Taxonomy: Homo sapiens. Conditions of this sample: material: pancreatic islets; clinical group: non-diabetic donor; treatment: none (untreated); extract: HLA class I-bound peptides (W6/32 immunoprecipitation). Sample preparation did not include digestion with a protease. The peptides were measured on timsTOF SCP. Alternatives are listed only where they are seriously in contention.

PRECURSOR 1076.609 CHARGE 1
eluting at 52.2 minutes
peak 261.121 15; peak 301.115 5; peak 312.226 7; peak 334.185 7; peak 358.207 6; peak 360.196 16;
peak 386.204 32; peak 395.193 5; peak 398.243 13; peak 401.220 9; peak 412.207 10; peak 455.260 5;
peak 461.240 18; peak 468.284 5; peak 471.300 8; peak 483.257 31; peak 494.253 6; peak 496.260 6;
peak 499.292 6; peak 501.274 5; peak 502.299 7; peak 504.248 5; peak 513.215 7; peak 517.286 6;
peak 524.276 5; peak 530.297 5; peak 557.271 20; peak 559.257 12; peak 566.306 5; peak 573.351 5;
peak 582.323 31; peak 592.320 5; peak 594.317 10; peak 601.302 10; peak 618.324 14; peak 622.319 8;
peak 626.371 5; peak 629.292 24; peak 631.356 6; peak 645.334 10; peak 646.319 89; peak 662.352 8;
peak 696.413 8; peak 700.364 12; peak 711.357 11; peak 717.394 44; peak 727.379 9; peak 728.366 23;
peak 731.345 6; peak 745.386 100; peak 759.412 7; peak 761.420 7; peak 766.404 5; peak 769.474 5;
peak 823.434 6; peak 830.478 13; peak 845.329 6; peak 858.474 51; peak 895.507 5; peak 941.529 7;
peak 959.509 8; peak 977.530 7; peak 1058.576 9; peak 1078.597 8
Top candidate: YPVTNAVITV
Certainty: 99%
Theoretical neutral mass: 1075.5914 Da
Intensity explained: 67%
Cleavages seen: 7 of 9
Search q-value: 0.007
Protein: Heat shock 70 kDa protein 1A (HSPA1A, P0DMV8)
Position in protein: 137-146
Taxon: Homo sapiens
Neutral mass: 1075.602 Da
Fragment annotation: y7 = 717.394 | b2 = 261.121 | b3 = 360.196 | b4 = 461.240 | b6 = 646.319 | b7 = 745.386 | b8 = 858.474 | b9 = 959.509 | y7-NH3 = 700.364 | y9-H2O = 895.507 | b5-H2O = 557.271 | b6-NH3 = 629.292 | b7-H2O = 727.379 | b7-NH3 = 728.366 | b9-H2O = 941.529 | a6 = 618.324 | a8 = 830.478 | parent-H2O = 1058.576 | int. VTNA = 386.204 | int. NAVI = 398.243 | int. PVTNA = 483.257 | int. PVTNAV = 582.323